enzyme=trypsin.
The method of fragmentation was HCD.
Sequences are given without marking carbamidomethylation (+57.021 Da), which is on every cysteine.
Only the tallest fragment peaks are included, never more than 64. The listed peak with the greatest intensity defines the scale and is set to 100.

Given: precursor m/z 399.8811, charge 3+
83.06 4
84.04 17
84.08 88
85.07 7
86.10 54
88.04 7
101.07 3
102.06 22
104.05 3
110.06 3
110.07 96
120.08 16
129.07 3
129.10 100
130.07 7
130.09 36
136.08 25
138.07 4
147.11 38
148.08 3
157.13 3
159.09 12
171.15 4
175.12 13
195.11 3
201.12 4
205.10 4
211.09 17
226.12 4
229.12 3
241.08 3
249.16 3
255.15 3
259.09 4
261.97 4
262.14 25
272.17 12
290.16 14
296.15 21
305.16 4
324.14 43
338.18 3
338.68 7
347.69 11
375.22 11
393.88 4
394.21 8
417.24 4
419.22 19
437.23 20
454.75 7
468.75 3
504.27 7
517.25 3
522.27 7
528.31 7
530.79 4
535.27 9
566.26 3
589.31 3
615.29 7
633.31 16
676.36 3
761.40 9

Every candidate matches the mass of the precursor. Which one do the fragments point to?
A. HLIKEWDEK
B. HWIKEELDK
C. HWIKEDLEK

Best fit: B
How many b and y ions match? 2 for A, 11 for B and 8 for C.

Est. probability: 99%
Peak labels: 129.10 y1-H2O; 110.07 immonium H; 84.08 immonium K-NH3; 86.10 immonium L/I; 324.14 b2; 147.11 y1; 130.09 y1-NH3; 262.14 y2; 102.06 immonium E; 296.15 a2; 437.23 b3; 419.22 b3-H2O; 84.04 immonium E-H2O; 633.31 y5; 159.09 immonium W; 375.22 y3; 347.69 b5 2+; 761.40 y6; 88.04 immonium D; 504.27 y4; 615.29 y5-H2O; 338.68 b5-H2O 2+; 522.27 y8-NH3 2+; 201.12 int. LD-CO; 259.09 int. EE; 393.88 precursor-H2O 3+; 530.79 y8 2+; 676.36 b5-H2O; 468.75 b7 2+; 229.12 int. LD; 241.08 int. EE-H2O